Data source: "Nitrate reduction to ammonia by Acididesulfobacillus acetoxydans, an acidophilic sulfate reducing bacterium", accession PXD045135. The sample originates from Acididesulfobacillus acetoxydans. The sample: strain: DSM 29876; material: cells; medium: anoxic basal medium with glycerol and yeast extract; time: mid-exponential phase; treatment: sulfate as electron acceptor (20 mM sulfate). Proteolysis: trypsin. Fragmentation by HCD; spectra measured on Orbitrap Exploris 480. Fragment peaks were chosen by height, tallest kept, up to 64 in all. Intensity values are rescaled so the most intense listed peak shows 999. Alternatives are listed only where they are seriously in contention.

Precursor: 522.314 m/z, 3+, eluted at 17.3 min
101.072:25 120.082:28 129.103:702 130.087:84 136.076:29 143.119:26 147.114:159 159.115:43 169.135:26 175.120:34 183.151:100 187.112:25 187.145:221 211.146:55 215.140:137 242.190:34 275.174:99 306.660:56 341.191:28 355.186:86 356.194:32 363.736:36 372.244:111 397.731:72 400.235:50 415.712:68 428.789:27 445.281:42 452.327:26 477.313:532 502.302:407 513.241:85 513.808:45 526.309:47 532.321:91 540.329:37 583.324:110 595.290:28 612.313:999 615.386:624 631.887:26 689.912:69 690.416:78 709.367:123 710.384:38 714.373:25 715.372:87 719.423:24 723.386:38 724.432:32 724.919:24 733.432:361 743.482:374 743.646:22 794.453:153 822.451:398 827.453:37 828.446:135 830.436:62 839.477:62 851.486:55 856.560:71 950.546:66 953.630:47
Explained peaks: 147.114 y1 | 275.174 y3 | 445.281 y5 | 502.302 y6 | 615.386 y7 | 743.482 y8 | 372.244 y8++ | 856.560 y9 | 428.789 y9++ | 477.313 y10++ | 689.912 y14++ | 733.432 y15++ | 187.112 b2 | 400.235 b4 | 612.313 b6 | 306.660 b6++ | 709.367 b7 | 355.186 b7++ | 822.451 b8 | 950.546 b9 | 532.321 b10++ | 129.103 y1-H2O | 130.087 y1-NH3 | 526.309 y11-NH3++ | 724.432 y15-H2O++ | 724.919 y15-NH3++ | 595.290 b6-NH3 | 159.115 a2 | 794.453 a8 | 183.151 PL-CO internal | 211.146 PL internal | 242.190 LK internal | 452.327 PLKL internal | 690.416 y14++ isotope
Proposed sequence: VSGRPDPLKLGGIGAK (0.99)
PTMs: none
Matched intensity: 78%
Bonds covered: 11 of 15
Protein's organism: Acididesulfobacillus acetoxydans
Order not fixed by the main ion series: G3-R4, P5-D6, G12-I13, G14-A15